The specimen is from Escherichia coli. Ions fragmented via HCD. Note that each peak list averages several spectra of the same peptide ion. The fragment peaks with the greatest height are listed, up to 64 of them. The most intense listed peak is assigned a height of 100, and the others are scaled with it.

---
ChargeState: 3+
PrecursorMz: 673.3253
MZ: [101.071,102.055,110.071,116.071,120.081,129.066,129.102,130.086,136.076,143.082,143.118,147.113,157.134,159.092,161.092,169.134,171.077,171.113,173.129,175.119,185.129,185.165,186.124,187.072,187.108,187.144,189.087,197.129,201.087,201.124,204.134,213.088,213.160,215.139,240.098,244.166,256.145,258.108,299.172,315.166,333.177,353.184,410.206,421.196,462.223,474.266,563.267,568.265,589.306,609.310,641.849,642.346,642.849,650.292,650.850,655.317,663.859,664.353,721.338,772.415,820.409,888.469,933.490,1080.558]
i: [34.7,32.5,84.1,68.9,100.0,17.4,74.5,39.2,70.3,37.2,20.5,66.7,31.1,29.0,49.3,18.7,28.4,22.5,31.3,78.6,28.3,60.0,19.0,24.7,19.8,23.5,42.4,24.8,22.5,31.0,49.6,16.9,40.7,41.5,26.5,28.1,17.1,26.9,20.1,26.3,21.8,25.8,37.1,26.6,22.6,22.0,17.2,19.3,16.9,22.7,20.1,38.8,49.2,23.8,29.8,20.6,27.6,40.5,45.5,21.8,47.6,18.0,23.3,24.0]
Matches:
  STNSQPWHFIVASTEEGK	very high
Modifications: none
Monoisotopic mass: 2016.9541 Da
Protein match: Oxygen-insensitive NAD(P)H nitroreductase (nfsB, P38489)
Protein's organism: Escherichia coli
Order not fixed by the main ion series: S1-T2, N3-W7, A12-S13
Fragment annotation: 101.071: imm. Q, 102.055: imm. E, 110.071: imm. H, 120.081: imm. F, 129.102: y1-H2O, 130.086: y1-NH3, 147.113: y1, 159.092: imm. W, 161.092: a2, 171.077: b2-H2O, 186.124: y2-H2O, 187.108: y2-NH3, 189.087: b2, 204.134: y2, 315.166: y3-H2O, 333.177: y3, 421.196: internal PWH, 462.223: y4, 563.267: y5, 568.265: internal PWHF, 609.310: y11++, 721.338: y7, 820.409: y8, 933.490: y9, 1080.558: y10